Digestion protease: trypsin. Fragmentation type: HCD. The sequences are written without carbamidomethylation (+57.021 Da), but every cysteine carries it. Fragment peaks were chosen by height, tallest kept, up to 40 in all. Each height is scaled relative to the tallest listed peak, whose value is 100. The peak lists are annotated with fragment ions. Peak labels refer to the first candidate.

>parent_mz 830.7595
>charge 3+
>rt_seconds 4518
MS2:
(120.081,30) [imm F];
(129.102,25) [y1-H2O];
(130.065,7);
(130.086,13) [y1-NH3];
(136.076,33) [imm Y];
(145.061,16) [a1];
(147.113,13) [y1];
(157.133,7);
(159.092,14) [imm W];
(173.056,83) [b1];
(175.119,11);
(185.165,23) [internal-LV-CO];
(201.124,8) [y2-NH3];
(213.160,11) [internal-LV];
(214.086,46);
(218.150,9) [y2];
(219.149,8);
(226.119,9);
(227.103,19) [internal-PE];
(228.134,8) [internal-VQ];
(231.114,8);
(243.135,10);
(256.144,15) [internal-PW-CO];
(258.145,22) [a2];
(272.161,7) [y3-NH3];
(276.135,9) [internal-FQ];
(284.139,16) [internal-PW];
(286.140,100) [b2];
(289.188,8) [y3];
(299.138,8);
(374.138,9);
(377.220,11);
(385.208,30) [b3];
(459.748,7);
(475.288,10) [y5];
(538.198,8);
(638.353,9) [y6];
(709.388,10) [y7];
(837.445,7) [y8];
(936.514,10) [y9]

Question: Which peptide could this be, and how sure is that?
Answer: [Carbamyl]-ELVFQTGPENPWLVQAYVSAAK
Assignment confidence: almost certain

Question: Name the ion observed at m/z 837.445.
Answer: That peak, m/z 837.445, is y8: the last 8 residues (QAYVSAAK), charge 1+.

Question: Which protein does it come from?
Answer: Endoplasmic reticulum metallopeptidase 1 (ERMP1, Q7Z2K6), residues 286 to 307.